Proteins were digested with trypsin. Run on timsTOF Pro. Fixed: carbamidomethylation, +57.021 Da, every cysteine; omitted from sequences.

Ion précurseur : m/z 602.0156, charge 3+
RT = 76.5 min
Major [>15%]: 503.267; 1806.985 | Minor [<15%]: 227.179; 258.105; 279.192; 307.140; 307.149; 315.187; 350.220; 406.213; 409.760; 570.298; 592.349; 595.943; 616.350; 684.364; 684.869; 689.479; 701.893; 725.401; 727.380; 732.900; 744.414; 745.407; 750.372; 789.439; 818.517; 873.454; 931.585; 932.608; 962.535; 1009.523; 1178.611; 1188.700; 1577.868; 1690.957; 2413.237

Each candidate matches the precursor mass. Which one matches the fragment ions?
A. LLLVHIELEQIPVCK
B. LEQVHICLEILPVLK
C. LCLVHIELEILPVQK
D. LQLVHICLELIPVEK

The answer is LLLVHIELEQIPVCK, option A. b and y ion matches: 16 for A, 1 for B, 1 for C and 2 for D.

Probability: 99%
Peak labels: 503.267 is y4 | 1577.868 is y13 | 1690.957 is y14 | 789.439 is y13++ | 818.517 is b7 | 689.479 is b6 | 616.350 is y5 | 350.220 is internal LVH | 732.900 is y12++ | 307.140 is y2 | 409.760 is b7++ | 1188.700 is b10 | 931.585 is b8 | 873.454 is y7 | 744.414 is y6 | 727.380 is y6-NH3 | 227.179 is b2 | 406.213 is y3